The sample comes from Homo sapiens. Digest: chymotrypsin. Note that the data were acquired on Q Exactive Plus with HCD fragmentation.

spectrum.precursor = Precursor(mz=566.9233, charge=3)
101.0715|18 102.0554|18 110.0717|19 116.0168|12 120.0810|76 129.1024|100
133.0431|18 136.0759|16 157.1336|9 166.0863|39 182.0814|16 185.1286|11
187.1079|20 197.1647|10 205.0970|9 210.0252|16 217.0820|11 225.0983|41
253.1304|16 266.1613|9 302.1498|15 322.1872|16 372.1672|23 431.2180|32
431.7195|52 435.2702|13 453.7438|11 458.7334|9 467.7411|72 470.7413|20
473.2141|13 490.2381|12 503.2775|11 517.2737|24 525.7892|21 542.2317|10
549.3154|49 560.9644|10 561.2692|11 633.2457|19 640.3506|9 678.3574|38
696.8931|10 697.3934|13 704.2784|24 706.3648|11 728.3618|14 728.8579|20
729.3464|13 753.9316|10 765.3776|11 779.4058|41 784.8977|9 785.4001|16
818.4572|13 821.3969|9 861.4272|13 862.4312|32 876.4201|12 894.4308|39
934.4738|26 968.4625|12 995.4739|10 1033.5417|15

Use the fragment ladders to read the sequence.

Precursor m/z 566.9233 at 3+ works out to 1697.748 Da neutral mass.

y series | from C-terminus | start H2O + H+ (19.018):
y1 166.0863: +147.0685 = F
y2 322.1872: +156.1009 = R
y3 435.2702: +113.0830 = L/I
y4 549.3154: +114.0452 = N
y5 678.3574: +129.0420 = E
y6 779.4058: +101.0484 = T
y7 894.4308: +115.0250 = D
y8 995.4739: +101.0431 = T
From: last y ion; to: whole peptide (MH+); difference: 703.28 = an open gap

Stepping through the b ions from the N-terminus, beginning from a proton (1.007):
b2 225.0983: +224.0910 = a gap that fits H + S (order open)
b3 372.1672: +147.0689 = F
b4 473.2141: +101.0469 = T
b5 633.2457: +160.0316 = C(+57.02)
b6 704.2784: +71.0327 = A

Sequence with mass gaps: [224.0910 Da]FTC[+57.0215]ATDTENLRF. L stands for leucine or isoleucine, which have the same mass.

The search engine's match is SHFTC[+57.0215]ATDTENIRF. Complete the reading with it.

SH accounts for the 224.0910 gap (calc. 224.091).
Whole peptide: calculated 1697.747 Da, measured 1697.748.

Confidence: 99%
What each peak is: 120.0810 = immonium F | 549.3154 = y4 | 779.4058 = y6 | 225.0983 = b2 | 166.0863 = y1 | 894.4308 = y7 | 678.3574 = y5 | 704.2784 = b6 | 372.1672 = b3 | 633.2457 = b5 | 110.0717 = immonium H | 102.0554 = immonium E | 133.0431 = immonium C(cam) | 322.1872 = y2 | 473.2141 = b4 | 435.2702 = y3 | 876.4201 = y7-H2O | 995.4739 = y8